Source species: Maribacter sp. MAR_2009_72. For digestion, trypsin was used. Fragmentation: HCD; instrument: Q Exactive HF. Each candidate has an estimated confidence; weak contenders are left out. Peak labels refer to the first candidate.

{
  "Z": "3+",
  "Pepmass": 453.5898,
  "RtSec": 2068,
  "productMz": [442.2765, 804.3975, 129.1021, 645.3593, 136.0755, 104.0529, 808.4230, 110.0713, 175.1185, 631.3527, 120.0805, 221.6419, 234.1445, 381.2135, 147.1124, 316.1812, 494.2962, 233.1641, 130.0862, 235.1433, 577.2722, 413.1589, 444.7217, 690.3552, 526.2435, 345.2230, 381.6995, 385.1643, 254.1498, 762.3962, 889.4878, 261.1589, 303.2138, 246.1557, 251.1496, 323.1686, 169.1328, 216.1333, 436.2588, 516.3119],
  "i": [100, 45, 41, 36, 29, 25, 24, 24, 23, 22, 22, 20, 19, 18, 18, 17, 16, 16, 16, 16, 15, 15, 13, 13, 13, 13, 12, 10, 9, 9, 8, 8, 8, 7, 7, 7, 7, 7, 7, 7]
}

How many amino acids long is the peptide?
A total of 11 residues.

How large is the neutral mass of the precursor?
1357.748 Da, which is the difference m/z − 1.00728 multiplied by 3.

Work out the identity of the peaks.
175.12 y1, 246.16 y2, 345.22 y3, 442.28 y4, 221.64 y4++, 577.27 b4, 690.36 b5, 804.40 b6, 136.08 imm. Y

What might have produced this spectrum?
1) YREQLNIPVAR 0.99

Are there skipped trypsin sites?
1 altogether: after R2.

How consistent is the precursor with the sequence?
That is an error of +0.7 ppm, since the calculated m/z is 453.5895.

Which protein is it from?
RNA polymerase sigma-54 factor (SAMN05192540_1713, A0A1H4MRE8, Maribacter dokdonensis), residues 470 to 480.

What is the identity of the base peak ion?
m/z 442.2765, ion y4, the last 4 residues (PVAR), charge 1+.